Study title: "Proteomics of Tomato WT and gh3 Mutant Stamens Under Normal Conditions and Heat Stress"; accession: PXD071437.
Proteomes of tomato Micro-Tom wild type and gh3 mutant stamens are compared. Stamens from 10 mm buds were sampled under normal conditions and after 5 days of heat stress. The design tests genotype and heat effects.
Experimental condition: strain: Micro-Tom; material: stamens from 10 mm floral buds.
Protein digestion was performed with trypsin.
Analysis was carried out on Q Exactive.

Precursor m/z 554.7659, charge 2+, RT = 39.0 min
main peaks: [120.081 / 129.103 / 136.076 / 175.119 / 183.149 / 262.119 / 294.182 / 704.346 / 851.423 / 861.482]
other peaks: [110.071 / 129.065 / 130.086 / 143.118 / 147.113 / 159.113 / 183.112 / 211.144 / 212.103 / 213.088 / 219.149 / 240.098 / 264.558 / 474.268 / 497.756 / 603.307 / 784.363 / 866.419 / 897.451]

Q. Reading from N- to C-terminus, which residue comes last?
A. R (arginine).

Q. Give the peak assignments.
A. y1+ +R 175.119, y4+ +EVA 474.268, y5+ +E 603.307, y6+ +T 704.346, y7+ +F 851.423, b2-H2O+ 240.098, immonium F 120.081

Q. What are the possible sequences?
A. QEFTEEVAR
ID confidence: high, 99%

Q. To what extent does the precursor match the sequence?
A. The deviation from the calculated m/z of 554.7671 is -2.2 ppm.

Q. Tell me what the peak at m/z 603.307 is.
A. The ion observed at m/z 603.307 is y5+. It represents the last 5 residues (EEVAR), charge 1+.

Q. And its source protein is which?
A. non-specific serine/threonine protein kinase (LOC101243821, A0A3Q7EGC6), residues 113 to 121.

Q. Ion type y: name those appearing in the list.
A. y1, y4, y5, y6 and y7.